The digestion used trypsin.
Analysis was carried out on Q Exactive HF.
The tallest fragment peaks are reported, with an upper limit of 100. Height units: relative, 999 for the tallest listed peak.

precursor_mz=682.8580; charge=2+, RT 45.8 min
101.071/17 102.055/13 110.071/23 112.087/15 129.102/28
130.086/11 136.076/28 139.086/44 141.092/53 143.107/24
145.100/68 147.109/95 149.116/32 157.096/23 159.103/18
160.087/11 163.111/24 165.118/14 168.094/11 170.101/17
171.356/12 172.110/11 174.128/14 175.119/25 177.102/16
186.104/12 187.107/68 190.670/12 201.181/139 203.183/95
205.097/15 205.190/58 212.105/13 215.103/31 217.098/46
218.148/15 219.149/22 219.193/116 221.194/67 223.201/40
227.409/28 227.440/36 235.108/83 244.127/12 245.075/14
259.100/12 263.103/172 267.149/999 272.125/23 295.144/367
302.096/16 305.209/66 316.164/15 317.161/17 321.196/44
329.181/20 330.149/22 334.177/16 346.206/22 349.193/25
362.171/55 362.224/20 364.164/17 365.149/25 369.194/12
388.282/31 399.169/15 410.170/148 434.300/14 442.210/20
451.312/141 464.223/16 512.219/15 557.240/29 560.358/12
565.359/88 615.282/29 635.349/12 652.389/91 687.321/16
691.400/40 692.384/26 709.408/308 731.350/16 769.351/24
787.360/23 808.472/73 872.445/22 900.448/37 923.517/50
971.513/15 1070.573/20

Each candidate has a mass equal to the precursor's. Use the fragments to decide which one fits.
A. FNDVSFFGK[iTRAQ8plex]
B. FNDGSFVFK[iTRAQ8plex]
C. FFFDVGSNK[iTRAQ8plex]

Answer: C
Matched b and y ions: 1 for A, 1 for B and 10 for C.

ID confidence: confident, 99%
Labelled peaks: 129.102 (internal-VG-CO) | 157.096 (internal-VG) | 187.107 (internal-DV-CO) | 215.103 (internal-DV) | 235.108 (internal-FD-CO) | 244.127 (internal-VGS) | 263.103 (internal-FD) | 267.149 (a2) | 272.125 (internal-DVG) | 295.144 (b2) | 305.209 (cleaved tag) | 346.206 (y4-H2O 2+) | 362.171 (internal-FDV) | 410.170 (internal-FFD) | 442.210 (b3) | 451.312 (y1) | 557.240 (b4) | 565.359 (y2) | 652.389 (y3) | 691.400 (y4-H2O) | 692.384 (y4-NH3) | 709.408 (y4) | 808.472 (y5) | 923.517 (y6) | 1070.573 (y7)